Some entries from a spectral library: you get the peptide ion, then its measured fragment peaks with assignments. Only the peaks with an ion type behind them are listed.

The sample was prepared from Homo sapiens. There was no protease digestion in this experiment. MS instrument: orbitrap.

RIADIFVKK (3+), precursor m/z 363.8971
(1089.681,0.05) = precursor+
(716.408,0.04) = b6+
(569.340,0.19) = b5+
(521.346,0.27) = y4+
(456.257,1.00) = b4+
(439.230,0.02) = b4-NH3+
(374.277,0.10) = y3+
(341.230,0.05) = b3+
(317.718,0.03) = y5++
(275.208,0.13) = y2+
(270.193,0.04) = b2+
(257.197,0.02) = y2-H2O+
(228.171,0.07) = int VK
(147.113,0.07) = y1+
(130.087,0.04) = y1-NH3+
(129.103,0.26) = y1-H2O+
(120.081,0.43) = imm(F)
(88.040,0.05) = imm(D)
(86.097,0.92) = imm(L/I)
(84.082,0.16) = imm(K-NH3)
Estimated probability: 99%